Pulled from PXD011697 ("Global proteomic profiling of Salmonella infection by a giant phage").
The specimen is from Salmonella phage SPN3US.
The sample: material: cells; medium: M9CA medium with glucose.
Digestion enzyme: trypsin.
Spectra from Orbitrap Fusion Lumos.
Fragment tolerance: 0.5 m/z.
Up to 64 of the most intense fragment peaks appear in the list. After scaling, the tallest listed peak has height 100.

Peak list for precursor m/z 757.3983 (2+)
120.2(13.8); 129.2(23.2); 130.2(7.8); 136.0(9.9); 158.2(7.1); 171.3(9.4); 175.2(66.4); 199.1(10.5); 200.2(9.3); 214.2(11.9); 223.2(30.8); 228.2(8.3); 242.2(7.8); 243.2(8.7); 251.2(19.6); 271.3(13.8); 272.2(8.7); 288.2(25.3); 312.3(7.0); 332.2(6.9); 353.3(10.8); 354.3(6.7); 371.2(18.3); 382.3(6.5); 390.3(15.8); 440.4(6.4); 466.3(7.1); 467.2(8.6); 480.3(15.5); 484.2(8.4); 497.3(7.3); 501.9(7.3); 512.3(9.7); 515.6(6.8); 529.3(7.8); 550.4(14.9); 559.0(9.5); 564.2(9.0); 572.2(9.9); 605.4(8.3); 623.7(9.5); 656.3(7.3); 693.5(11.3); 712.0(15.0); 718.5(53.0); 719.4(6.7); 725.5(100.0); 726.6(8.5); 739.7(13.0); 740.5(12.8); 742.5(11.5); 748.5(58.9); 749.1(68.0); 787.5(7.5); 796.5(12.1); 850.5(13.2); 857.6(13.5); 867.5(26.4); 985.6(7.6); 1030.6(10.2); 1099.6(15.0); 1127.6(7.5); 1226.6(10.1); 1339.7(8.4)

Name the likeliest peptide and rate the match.
SYFNQRPAYVLR (0.99)

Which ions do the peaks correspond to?
y1 (175.2) | y2 (288.2) | y4 (550.4) | y6 (718.5) | y8++ (501.9) | y9++ (559.0) | b2 (251.2) | b4 (512.3) | b6 (796.5) | b9 (1127.6) | b10 (1226.6) | b11 (1339.7) | y1-NH3 (158.2) | y2-NH3 (271.3) | y7-NH3 (857.6) | y8-NH3 (985.6) | a2 (223.2) | a4 (484.2) | a9 or y9-NH3 (1099.6) | p-H2O++ (748.5) | immonium F (120.2) | immonium Y (136.0) | y6 isotope (719.4)

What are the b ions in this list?
b2, b4, b6, b9, b10 and b11.

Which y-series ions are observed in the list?
y1, y2, y4, y6, y8 and y9.

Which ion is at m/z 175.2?
What appears at m/z 175.2 is y1, namely the last residue (R), charge 1+.